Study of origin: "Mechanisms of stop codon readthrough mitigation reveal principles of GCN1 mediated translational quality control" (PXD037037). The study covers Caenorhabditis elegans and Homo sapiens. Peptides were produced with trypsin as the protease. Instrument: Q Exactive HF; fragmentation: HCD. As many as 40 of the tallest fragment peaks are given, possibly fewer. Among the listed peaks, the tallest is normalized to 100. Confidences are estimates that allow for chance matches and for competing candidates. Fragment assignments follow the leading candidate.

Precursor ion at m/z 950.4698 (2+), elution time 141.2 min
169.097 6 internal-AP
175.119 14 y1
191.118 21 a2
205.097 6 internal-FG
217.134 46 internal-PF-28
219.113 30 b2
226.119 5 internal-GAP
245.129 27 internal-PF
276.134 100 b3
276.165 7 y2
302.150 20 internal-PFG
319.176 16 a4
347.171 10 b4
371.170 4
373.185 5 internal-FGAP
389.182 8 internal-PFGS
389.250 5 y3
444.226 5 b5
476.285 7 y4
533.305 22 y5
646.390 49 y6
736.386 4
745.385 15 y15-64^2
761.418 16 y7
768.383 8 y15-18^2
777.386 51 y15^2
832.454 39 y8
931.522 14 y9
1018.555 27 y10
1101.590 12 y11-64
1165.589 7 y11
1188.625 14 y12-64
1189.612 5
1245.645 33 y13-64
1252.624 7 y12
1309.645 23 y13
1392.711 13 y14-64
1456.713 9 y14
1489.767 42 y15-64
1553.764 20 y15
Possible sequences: {"AFGAPFGSM(ox)SVADLGSLTR": 0.99}
Mods: oxidation on M9
Molecular formula: C83H130N22O27S
Calculated monoisotopic mass: 1898.9196 Da
Mass error: +2.8 ppm
Share of listed intensity explained: 98%
Backbone bonds with an ion: 17 of 18
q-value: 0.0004
Protein: Paramyosin (unc-15, P10567)
Taxon: Caenorhabditis elegans
Cleavage: one end was not made by the enzyme
Order not shown by the fragments: A1-F2